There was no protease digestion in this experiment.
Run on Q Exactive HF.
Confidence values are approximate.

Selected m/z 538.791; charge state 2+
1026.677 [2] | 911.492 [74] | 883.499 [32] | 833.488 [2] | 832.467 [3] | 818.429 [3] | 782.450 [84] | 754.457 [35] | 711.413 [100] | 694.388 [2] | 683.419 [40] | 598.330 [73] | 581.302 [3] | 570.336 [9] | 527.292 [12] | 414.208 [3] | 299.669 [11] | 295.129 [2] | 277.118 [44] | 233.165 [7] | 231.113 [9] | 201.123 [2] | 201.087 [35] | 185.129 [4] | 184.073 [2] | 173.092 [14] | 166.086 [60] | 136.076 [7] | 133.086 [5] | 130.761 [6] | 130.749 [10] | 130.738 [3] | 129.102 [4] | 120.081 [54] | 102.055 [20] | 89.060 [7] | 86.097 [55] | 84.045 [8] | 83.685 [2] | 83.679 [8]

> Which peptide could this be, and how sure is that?
* REQLAIAEF - very high, 99%

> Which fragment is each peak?
166.086 y1+; 295.129 y2+; 414.208 b3+; 527.292 b4+; 598.330 b5+; 299.669 b5++; 711.413 b6+; 782.450 b7+; 911.492 b8+; 277.118 y2-H2O+; 581.302 b5-NH3+; 694.388 b6-NH3+; 570.336 a5+; 683.419 a6+; 754.457 a7+; 883.499 a8+; 173.092 internal-AE-CO; 185.129 internal-LA; 201.087 internal-AE; 84.045 imm E-H2O; 86.097 imm L/I; 102.055 imm E; 120.081 imm F

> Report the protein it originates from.
T-complex protein 1 subunit alpha (TCP1, P17987), residues 433 to 441.

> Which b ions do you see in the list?
b3, b4, b5, b6, b7 and b8.

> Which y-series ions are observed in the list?
y1 and y2.

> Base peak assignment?
m/z 711.413 is due to b6+, that is, the first 6 residues (REQLAI), charge 1+.